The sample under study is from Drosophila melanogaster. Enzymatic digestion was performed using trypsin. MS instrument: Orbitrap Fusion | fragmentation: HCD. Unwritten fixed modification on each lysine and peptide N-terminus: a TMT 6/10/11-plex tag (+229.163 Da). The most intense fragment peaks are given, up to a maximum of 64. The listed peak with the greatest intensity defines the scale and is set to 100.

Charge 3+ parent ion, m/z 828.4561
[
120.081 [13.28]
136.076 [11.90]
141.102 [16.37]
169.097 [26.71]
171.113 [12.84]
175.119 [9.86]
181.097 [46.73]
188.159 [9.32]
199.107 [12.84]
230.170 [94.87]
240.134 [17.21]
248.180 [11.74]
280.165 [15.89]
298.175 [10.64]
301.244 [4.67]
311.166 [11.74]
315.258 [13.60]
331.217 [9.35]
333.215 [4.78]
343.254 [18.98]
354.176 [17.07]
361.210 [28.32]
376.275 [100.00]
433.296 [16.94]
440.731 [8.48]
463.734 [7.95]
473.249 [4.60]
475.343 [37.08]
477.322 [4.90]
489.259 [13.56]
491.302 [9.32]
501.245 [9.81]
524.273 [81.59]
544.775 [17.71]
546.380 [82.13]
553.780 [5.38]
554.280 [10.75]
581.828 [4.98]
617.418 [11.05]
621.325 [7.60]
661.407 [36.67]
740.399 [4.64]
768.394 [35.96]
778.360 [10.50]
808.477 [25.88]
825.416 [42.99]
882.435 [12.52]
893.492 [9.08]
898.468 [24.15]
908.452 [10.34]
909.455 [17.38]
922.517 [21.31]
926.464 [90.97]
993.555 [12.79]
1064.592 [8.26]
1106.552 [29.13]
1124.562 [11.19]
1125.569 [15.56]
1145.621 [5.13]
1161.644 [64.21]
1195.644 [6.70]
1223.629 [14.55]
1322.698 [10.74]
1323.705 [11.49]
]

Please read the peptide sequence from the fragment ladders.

Precursor at m/z 828.4561 and 3+, hence neutral mass 2482.346 Da.

y series, C-terminal residue first, counted from water plus a proton (19.018):
y1 376.275: +357.257 = K(+229.16)
y2 475.343: +99.068 = V
y3 546.380: +71.037 = A
y4 661.407: +115.027 = D
y5 808.477: +147.070 = F
y6 922.517: +114.040 = N
y7 993.555: +71.038 = A
y8 1064.592: +71.037 = A
y9 1161.644: +97.052 = P
MH+ - last y ion: 1321.71 = an unassigned stretch

From the N-terminus, the b series, with one proton (1.007) as its origin:
b1 361.210: +360.203 = M with the terminal +229.16
b2 524.273: +163.063 = Y
b3 621.325: +97.052 = P
b4 768.394: +147.069 = F
b5 825.416: +57.022 = G
b6 926.464: +101.048 = T
b8 1124.562: +198.098 = maybe P + T; order not shown
b9 1223.629: +99.067 = V
b10 1322.698: +99.069 = V

What the steps support is MYPFGT<198.098>VVPAANFDAVK; they leave the rest open.

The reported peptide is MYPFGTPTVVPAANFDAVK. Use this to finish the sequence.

PT accounts for the 198.098 gap (calc. 198.100).
Its calculated mass is 2482.334 Da, and the precursor gives 2482.346.

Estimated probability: 90%
Peak annotations:
mz,ion
376.275,y1
230.170,tag ion
926.464,b6
546.380,y3
524.273,b2
1161.644,y9
181.097,TP-H2O internal
825.416,b5
475.343,y2
661.407,y4
768.394,b4
1106.552,b8-H2O
361.210,b1
169.097,PA internal
808.477,y5
898.468,a6
922.517,y6
240.134,PAA internal
354.176,PAAN internal
141.102,PA-CO internal
280.165,PTV-H2O internal
1125.569,b8 iso1
1223.629,b9
120.081,immonium F
171.113,AV internal
199.107,TP internal
993.555,y7
136.076,immonium Y
1323.705,b10 iso1
1124.562,b8
1322.698,b10
298.175,PTV internal
908.452,b6-H2O
501.245,PAANF internal
1064.592,y8
621.325,b3
333.215,a1
740.399,a4